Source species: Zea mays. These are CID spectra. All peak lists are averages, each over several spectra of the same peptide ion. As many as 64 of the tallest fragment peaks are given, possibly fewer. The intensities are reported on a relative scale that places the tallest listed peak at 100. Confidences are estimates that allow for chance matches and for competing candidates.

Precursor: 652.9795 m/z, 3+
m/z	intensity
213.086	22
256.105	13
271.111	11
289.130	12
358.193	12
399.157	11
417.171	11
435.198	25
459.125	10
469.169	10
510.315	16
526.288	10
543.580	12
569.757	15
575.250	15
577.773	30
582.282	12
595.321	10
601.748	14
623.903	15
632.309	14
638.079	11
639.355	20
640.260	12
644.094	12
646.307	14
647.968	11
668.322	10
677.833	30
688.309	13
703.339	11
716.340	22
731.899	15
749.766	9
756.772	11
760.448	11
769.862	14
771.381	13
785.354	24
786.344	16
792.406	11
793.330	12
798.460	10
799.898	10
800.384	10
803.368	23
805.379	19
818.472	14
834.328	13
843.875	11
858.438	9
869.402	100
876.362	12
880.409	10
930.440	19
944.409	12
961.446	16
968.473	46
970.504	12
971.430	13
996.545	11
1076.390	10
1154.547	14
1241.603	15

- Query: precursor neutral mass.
  First m/z − 1.00728, then × 3: 1955.917 Da.

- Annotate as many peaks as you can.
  {"y_4": 510.32, "y_5 +E": 639.36, "y_7 +N[Deamidated]D": 869.40, "y_7^2": 435.20, "y_8 +V": 968.47, "y_9 +W": 1154.55, "y_9^2": 577.77, "y_10 +S": 1241.60, "y_11^2 +I": 677.83, "y_14^3 +FGW": 582.28, "y_15^2 +D": 930.44, "b_2 +PD": 213.09, "b_4 +FG": 417.17, "b_6 +WI": 716.34, "b_7 +S": 803.37, "b_4-H2O": 399.16, "b_7-H2O": 785.35, "b_8-H2O": 971.43, "b_7-H2O+i": 786.34}

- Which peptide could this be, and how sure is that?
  {"PDFGWISWVN[Deamidated]DEHVVR": "99%"}